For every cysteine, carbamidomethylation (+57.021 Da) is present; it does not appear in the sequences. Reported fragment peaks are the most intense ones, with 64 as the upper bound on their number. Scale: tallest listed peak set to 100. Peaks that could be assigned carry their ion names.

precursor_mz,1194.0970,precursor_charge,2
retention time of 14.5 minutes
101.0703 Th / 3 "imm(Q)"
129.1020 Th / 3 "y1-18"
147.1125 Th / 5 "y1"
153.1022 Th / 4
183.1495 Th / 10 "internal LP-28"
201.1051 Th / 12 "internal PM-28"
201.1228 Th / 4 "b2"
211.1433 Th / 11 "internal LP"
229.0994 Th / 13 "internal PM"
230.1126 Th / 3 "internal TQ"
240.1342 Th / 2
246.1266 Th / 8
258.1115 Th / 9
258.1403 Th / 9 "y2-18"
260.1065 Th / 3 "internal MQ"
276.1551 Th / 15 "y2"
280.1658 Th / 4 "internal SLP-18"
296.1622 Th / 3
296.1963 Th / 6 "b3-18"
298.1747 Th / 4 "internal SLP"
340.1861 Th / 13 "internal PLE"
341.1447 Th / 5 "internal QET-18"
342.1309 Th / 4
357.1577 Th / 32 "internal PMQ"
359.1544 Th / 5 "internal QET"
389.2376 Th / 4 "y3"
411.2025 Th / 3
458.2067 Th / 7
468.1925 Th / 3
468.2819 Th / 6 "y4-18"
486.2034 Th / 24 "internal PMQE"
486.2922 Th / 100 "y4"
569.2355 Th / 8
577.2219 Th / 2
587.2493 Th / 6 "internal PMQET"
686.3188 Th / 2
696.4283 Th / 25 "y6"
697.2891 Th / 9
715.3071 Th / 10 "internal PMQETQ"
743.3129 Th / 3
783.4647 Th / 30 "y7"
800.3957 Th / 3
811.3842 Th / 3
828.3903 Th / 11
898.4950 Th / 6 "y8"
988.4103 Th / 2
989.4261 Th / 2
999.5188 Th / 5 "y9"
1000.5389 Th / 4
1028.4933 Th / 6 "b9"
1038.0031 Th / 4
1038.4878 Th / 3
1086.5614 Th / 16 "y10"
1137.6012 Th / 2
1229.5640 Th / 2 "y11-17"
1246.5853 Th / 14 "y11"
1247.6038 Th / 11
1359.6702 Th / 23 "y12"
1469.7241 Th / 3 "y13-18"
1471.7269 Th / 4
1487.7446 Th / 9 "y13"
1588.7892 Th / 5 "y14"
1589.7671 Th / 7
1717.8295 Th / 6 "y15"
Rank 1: LSLPMQETQLCSTDSPLPLEK (high)
Chemical formula: C102H171N25O36S2 | Explained intensity: 79% | Backbone bonds with an ion: 15 of 20 | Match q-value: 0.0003 | Observed mass: 2386.179 Da

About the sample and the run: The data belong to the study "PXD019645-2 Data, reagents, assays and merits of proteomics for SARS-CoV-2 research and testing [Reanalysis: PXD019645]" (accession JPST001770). Digestion protease: trypsin. MS/MS acquired on Orbitrap Fusion Lumos.